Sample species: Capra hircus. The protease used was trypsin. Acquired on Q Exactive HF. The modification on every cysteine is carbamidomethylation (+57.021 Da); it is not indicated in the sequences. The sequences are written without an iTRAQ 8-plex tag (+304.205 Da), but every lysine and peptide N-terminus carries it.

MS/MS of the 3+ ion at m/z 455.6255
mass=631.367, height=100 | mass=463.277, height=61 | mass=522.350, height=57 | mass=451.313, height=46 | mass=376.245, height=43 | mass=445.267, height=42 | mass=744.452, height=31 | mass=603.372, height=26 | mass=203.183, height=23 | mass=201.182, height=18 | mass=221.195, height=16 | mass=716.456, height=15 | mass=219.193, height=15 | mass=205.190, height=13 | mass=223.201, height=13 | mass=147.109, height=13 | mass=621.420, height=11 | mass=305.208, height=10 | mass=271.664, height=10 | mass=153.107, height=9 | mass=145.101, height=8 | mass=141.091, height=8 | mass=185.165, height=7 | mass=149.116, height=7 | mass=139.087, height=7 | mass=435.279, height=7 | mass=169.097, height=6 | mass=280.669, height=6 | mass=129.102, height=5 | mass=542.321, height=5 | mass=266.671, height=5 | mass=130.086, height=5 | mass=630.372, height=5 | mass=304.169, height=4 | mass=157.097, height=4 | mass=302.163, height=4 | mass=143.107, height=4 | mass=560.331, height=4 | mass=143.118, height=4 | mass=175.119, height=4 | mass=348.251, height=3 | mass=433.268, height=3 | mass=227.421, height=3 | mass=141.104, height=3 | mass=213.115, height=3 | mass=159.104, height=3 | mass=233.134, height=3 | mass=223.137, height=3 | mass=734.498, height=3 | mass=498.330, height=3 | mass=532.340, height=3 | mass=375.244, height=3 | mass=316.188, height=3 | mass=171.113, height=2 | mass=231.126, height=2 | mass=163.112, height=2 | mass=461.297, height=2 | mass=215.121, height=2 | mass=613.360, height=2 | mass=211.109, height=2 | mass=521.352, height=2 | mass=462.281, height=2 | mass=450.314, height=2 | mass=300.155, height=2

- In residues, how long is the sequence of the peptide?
  Peptide length = 8 residues.

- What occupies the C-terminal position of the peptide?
  K (lysine).

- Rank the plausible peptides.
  {"ASPALVAK": "99%"}

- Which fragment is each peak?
  451.313: y1, 522.350: y2, 621.420: y3, 734.498: y4, 376.245: b1, 463.277: b2, 560.331: b3, 631.367: b4, 744.452: b5, 445.267: b2-H2O, 542.321: b3-H2O, 613.360: b4-H2O, 348.251: a1, 435.279: a2, 532.340: a3, 603.372: a4, 716.456: a5, 143.118: int VA-CO, 169.097: int PA, 171.113: int VA, 305.208: cleaved tag